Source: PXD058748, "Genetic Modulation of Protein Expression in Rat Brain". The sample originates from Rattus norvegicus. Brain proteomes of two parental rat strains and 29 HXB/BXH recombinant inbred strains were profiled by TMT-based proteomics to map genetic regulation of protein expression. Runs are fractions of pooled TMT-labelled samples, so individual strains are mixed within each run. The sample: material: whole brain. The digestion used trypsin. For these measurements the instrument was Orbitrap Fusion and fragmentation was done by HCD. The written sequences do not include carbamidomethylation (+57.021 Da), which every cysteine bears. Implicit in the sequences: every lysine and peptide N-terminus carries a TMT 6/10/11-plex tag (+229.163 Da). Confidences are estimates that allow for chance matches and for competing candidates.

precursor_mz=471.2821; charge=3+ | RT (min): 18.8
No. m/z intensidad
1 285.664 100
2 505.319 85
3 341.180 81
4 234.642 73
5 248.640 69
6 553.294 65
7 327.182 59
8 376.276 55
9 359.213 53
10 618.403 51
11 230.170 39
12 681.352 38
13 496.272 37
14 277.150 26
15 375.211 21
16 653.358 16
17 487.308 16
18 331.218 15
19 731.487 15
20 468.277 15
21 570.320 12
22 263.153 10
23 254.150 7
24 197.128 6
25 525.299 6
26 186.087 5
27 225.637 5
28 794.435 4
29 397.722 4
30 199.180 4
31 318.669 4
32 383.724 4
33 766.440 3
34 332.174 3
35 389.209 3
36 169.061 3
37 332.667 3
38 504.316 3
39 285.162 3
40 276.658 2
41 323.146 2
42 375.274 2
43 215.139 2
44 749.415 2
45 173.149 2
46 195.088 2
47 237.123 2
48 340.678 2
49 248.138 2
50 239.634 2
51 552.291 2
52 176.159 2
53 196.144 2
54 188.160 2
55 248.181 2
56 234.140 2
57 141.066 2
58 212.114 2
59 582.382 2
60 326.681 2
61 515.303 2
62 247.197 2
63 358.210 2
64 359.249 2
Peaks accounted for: 376.276: y1, 505.319: y2, 618.403: y3, 731.487: y4, 359.213: b1, 496.272: b2, 248.640: b2^2, 553.294: b3, 277.150: b3^2, 681.352: b4, 341.180: b4^2, 794.435: b5, 397.722: b5^2, 359.249: y1-NH3, 487.308: y2-H2O, 239.634: b2-H2O^2, 332.174: b4-H2O^2, 332.667: b4-NH3^2, 389.209: b5-NH3^2, 331.218: a1, 468.277: a2, 525.299: a3, 653.358: a4, 766.440: a5, 186.087: int GQ, 195.088: int HG, 323.146: int HGQ, 230.170: tag ion
Proposed peptide: EHGQLLEK
Conf.: 99%
Lower-ranked matches: none close
Formula: C57[13C]8H108N14[15N]2O18 | Theoretical neutral mass: 1410.8237 Da | Precursor error: +0.6 ppm | Share of listed intensity explained: 67% | Bonds covered: 7 of 7 | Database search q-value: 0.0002 | Measured neutral mass: 1410.824 Da | Stretches of unproven order: none